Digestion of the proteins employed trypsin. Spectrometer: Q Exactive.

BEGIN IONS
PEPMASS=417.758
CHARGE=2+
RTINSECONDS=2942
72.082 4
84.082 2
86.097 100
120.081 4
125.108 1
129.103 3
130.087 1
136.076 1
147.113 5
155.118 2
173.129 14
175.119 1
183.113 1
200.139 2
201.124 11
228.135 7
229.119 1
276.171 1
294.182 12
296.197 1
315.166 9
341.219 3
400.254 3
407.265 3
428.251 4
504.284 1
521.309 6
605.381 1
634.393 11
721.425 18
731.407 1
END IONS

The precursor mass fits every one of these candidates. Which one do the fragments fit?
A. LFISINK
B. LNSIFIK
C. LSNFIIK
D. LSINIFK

The answer is D. b and y ions that find a matching peak: 2 for A, 6 for B, 5 for C and 8 for D.

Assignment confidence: 99%
Peak identities:
imm K-17 84.082
imm L/I 86.097
imm F 120.081
y1-18 129.103
y1-17 130.087
y1 147.113
a2 173.129
b2-18 183.113
internal-IN-28 200.139
b2 201.124
internal-IN 228.135
y2-18 276.171
y2 294.182
b3-18 296.197
internal-SIN 315.166
internal-INI 341.219
a4 400.254
y3 407.265
b4 428.251
y4-17 504.284
y4 521.309
y5 634.393
y6 721.425